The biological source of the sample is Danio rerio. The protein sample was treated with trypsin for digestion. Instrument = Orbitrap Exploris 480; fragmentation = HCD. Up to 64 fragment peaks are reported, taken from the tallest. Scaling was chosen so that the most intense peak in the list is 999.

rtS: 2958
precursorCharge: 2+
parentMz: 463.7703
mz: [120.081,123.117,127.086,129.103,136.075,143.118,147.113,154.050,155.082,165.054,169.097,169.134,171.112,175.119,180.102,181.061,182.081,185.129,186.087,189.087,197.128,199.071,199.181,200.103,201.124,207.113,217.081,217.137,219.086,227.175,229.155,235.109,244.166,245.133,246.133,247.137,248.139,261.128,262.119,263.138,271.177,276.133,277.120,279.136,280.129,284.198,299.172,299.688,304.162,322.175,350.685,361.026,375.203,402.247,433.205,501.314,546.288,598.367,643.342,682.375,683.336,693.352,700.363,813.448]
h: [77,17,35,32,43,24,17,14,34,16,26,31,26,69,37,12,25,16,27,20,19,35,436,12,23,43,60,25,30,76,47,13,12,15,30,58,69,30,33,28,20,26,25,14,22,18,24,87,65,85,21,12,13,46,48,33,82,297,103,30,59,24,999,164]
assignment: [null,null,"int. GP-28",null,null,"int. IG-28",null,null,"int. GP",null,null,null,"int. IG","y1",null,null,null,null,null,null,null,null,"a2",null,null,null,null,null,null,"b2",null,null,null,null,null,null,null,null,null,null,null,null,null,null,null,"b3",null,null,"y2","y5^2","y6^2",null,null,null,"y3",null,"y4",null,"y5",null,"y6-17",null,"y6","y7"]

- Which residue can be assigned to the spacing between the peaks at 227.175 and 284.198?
  Gap 57.023: glycine (G), residue mass 57.021.

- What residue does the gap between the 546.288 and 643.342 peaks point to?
  The interval measures 97.054 and matches proline (P), residue mass 97.053.

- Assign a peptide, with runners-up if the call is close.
  #1 IIGPLEER	99%

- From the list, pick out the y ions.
  y1, y2, y3, y4, y5, y6 and y7.

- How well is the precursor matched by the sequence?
  The computed m/z is 463.7689; the error is therefore +3.0 ppm.

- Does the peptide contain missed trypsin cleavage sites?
  None present.

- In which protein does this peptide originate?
  UDP-glucose ceramide glucosyltransferase-like 1 (uggt1, A0A8M9QEQ5), residues 893 to 900.